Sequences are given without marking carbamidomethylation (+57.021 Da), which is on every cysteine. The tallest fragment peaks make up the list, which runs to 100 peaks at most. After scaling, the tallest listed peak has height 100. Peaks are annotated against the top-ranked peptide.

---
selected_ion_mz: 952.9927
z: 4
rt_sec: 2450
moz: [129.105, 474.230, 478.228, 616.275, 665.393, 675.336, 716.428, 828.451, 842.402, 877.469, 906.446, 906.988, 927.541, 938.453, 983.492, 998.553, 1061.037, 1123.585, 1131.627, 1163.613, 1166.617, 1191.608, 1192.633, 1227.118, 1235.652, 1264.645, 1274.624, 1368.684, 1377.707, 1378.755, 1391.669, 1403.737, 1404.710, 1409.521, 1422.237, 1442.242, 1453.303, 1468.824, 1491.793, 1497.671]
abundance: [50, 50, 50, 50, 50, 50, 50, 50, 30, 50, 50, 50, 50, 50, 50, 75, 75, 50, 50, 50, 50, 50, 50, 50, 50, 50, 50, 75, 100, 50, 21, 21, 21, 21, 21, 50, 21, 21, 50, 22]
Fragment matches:
y12 1377.71
y21^2 1191.61
y22^2 +A 1227.12
b7 665.39
b8 +Y 828.45
b9 +V 927.54
b11 +FG 1131.63
b24-H2O^2 1264.65
Possible identities:
  LAAVNPVYVFGPQAFDSEVGEKLNTSNEMINTLLK	0.60
Precursor neutral mass: 3807.942 Da

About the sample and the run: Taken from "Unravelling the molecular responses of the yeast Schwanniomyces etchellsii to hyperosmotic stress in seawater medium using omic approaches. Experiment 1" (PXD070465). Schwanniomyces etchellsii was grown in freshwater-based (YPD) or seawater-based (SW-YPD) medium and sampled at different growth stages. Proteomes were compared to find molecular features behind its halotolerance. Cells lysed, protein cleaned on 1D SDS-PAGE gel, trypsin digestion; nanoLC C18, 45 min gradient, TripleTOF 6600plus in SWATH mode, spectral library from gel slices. Sample details: organism: Schwanniomyces etchellsii; strain: CECT 11406; material: yeast cells. Protease: trypsin. Run on TripleTOF 6600+.